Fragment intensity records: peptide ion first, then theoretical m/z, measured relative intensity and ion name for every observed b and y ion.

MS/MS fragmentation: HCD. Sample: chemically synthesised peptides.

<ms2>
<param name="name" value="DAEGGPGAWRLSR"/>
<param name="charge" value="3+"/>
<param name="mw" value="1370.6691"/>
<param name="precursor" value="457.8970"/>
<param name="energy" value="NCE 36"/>
<mz_array>175.119 187.071 262.151 316.114 359.211 375.235 394.730 423.241 471.767 500.278 528.789 593.310</mz_array>
<intensity_array>0.19 0.27 0.05 0.02 0.07 0.10 0.05 0.24 0.27 0.23 1.00 0.46</intensity_array>
<ann>"y1" "b2" "y2" "b3" "y5^2" "y3" "y6^2" "y7^2" "y8^2" "y9^2" "y10^2" "y11^2"</ann>
</ms2>

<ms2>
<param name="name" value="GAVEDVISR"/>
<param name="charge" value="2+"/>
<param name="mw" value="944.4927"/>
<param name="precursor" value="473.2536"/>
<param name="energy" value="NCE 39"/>
<mz_array>129.066 175.119 228.134 262.151 375.235 474.303 589.330 718.373 817.441</mz_array>
<intensity_array>0.15 0.30 0.13 0.21 0.28 0.74 0.84 1.00 0.19</intensity_array>
<ann>"b2" "y1" "b3" "y2" "y3" "y4" "y5" "y6" "y7"</ann>
</ms2>

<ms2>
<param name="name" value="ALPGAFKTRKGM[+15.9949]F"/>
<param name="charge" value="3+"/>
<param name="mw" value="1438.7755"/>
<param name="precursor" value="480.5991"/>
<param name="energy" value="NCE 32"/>
<mz_array>166.086 185.128 343.205 442.245 498.238 515.779 551.297 579.808 628.334 755.387 883.482 1030.550 1158.609</mz_array>
<intensity_array>0.04 0.19 0.02 0.02 0.01 0.06 0.10 0.51 1.00 0.06 0.05 0.02 0.01</intensity_array>
<ann>"y1" "b2" "b7^2" "y7^2" "y4" "y8^2" "y9^2" "y10^2" "y11^2" "y6" "y7" "y8" "y10"</ann>
</ms2>

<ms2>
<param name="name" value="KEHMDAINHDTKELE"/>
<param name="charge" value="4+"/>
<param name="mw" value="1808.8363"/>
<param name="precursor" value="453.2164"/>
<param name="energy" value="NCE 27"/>
<mz_array>148.060 198.106 258.145 261.145 321.139 356.658 359.503 395.204 397.845 413.200 431.528 436.211 470.221 472.554 474.226 493.233 517.240 518.282 549.775 554.935 561.254 585.293 596.264 619.330 642.807 646.788 708.327 710.836 712.308 734.357 775.357 825.392</mz_array>
<intensity_array>1.00 0.10 0.03 0.23 0.20 0.07 0.13 0.53 0.27 0.10 0.07 0.23 0.17 0.13 0.10 0.13 0.13 0.03 0.13 0.17 0.27 0.37 0.03 0.27 0.53 0.13 0.10 0.07 0.07 0.23 0.03 0.03</intensity_array>
<ann>"y1" "b3^2" "b2" "y2" "b5^2" "b6^2" "b9^3" "b3" "b10^3" "b7^2" "b11^3" "y7^2" "b8^2" "y12^3" "b12^3" "y8^2" "b13^3" "y4" "y9^2" "b14^3" "y14^3" "y10^2" "b10^2" "y5" "y11^2" "b11^2" "y12^2" "b12^2" "b6" "y6" "b13^2" "b7"</ann>
</ms2>

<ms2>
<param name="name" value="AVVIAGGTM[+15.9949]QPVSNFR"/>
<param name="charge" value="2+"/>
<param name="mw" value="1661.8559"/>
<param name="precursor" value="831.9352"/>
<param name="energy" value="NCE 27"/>
<mz_array>171.113 175.119 270.181 322.187 383.265 436.230 454.302 497.742 511.324 523.262 548.266 568.345 605.288 622.331 640.806 669.393 697.348 719.383 746.882 816.428 847.442 944.487 994.477 1095.525 1140.608 1152.547 1209.568 1280.605 1393.689 1492.758</mz_array>
<intensity_array>0.27 0.05 0.81 0.07 0.32 0.09 0.15 0.02 0.04 0.25 0.02 0.02 0.05 0.03 0.19 0.03 0.19 0.60 0.07 0.02 0.17 0.06 0.14 0.11 0.03 0.25 1.00 0.68 0.18 0.02</intensity_array>
<ann>"b2" "y1" "b3" "y2" "b4" "y3" "b5" "y8^2" "b6" "y4" "y9^2" "b7" "y11^2" "y5" "y12^2" "b8" "y13^2" "y6" "y14^2" "b9" "y7" "b10" "y8" "y9" "b12" "y10" "y11" "y12" "y13" "y14"</ann>
</ms2>

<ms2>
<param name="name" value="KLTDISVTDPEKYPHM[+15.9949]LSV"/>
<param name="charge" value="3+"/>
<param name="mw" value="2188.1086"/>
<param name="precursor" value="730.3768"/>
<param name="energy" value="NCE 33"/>
<mz_array>118.086 205.118 242.186 318.202 343.234 429.750 458.261 465.238 495.758 571.345 602.297 608.805 658.377 664.359 699.349 745.891 757.445 766.377 794.417 809.893 858.493 862.413 862.946 973.520 990.508 1119.550 1199.615 1216.603</mz_array>
<intensity_array>0.28 0.72 0.61 0.11 0.28 0.06 0.61 0.22 0.11 0.67 0.39 0.72 0.67 0.17 0.83 0.33 0.50 0.06 0.28 0.11 0.17 0.22 0.22 1.00 0.22 0.06 0.11 0.28</intensity_array>
<ann>"y1" "y2" "b2" "y3" "b3" "b8^2" "b4" "y4" "y8^2" "b5" "y5" "y10^2" "b6" "b12^2" "y6" "b13^2" "b7" "y13^2" "b14^2" "y14^2" "b8" "y7" "b15^2" "b9" "y8" "y9" "b11" "y10"</ann>
</ms2>